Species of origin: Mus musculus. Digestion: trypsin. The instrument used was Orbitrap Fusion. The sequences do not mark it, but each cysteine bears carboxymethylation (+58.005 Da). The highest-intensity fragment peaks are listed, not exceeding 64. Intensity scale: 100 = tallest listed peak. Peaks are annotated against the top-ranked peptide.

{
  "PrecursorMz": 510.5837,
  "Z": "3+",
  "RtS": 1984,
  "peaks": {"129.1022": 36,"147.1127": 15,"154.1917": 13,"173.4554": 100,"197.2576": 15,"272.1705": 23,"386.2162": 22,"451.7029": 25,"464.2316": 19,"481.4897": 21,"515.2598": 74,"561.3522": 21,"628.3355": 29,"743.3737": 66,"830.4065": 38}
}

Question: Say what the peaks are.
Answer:
129.1022  b2(2+)
272.1705  y2
386.2162  y3
451.7029  b8(2+)
464.2316  y8(2+)
515.2598  y4
628.3355  y5
743.3737  y6
830.4065  y7

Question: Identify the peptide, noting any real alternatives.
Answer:
1) KKGCQPSDIENPR (prob. 99%)

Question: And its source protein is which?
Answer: Integrin beta-1 (Itgb1, P09055), residues 72 to 84.

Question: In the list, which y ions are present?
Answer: y2, y3, y4, y5, y6, y7 and y8.